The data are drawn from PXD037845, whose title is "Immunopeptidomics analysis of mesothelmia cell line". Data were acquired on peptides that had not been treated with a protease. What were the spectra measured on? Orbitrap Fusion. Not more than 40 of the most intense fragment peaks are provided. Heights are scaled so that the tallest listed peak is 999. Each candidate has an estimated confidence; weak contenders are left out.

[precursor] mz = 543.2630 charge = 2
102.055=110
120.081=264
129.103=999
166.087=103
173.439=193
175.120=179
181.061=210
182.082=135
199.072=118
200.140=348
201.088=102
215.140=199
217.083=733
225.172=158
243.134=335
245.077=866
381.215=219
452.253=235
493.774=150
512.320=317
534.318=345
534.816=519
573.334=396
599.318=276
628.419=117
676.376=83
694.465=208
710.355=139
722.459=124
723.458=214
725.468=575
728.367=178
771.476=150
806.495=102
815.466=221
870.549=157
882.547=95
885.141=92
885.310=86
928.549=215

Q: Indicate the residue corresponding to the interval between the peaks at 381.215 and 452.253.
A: A residue mass of 71.037, that of alanine (A), matches the observed gap of 71.038.

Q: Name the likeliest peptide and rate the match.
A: DELEFAKSF
Chance of being right: 99%

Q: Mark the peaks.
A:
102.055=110 E immonium
120.081=264 F immonium
129.103=999 ?
166.087=103 y1
173.439=193 ?
175.120=179 ?
181.061=210 ?
182.082=135 ?
199.072=118 ?
200.140=348 ?
201.088=102 ?
215.140=199 ?
217.083=733 a2
225.172=158 ?
243.134=335 ?
245.077=866 b2
381.215=219 y3
452.253=235 y4
493.774=150 ?
512.320=317 ?
534.318=345 ?
534.816=519 ?
573.334=396 ?
599.318=276 y5
628.419=117 ?
676.376=83 ?
694.465=208 ?
710.355=139 y6-H2O
722.459=124 ?
723.458=214 ?
725.468=575 ?
728.367=178 y6
771.476=150 ?
806.495=102 ?
815.466=221 ?
870.549=157 ?
882.547=95 ?
885.141=92 ?
885.310=86 ?
928.549=215 ?
Probable co-eluting peptide: RIIEPLTSR [z=2] - y1 175.120, b4 512.320, y5 573.334, b6 722.459, y7 815.466, y8 928.549